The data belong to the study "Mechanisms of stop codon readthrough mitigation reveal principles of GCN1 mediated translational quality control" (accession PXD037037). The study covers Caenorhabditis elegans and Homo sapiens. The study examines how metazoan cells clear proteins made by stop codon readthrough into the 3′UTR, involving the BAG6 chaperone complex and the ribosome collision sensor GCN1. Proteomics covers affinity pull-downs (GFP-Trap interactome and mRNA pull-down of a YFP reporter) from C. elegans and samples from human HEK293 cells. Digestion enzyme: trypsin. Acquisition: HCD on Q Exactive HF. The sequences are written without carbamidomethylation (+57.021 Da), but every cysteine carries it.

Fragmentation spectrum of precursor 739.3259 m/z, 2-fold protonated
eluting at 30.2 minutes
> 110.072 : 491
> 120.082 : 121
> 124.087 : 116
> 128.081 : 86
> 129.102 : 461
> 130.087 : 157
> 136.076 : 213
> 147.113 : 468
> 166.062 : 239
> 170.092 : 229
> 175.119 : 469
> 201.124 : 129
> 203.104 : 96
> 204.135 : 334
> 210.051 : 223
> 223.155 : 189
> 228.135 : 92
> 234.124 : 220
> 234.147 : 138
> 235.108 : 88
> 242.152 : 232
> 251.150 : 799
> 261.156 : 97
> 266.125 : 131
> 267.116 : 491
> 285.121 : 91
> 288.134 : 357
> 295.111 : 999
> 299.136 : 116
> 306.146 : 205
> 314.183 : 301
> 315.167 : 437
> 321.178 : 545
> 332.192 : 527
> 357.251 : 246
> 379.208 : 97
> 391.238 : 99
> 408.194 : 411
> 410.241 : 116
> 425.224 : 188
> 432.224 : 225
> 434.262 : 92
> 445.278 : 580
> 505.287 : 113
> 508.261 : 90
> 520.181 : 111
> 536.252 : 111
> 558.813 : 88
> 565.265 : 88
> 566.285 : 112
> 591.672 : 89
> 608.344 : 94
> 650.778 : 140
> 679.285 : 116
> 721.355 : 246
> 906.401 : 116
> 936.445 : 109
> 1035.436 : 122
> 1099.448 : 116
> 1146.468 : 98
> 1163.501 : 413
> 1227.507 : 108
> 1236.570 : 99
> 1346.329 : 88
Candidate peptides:
1. LHQEFM(+15.99)EDQER	confident
Modifications: oxidation on M6 | Molecular formula: C61H92N18O23S | Source protein: MYND-type domain-containing protein (bra-1, Q20741) | Residues: 63-73 | Protein's organism: Caenorhabditis elegans | Residues whose order the peaks leave open: L1-H2, F5-D8, Q9-E10
Peaks accounted for: imm H = 110.072; imm F = 120.082; y1 = 175.119; a2 = 223.155; b2 = 251.150; b3 = 379.208; y3 = 432.224; b4 = 508.261; y7-64 = 906.401; y8 = 1099.448; y9-64 = 1163.501; y9 = 1227.507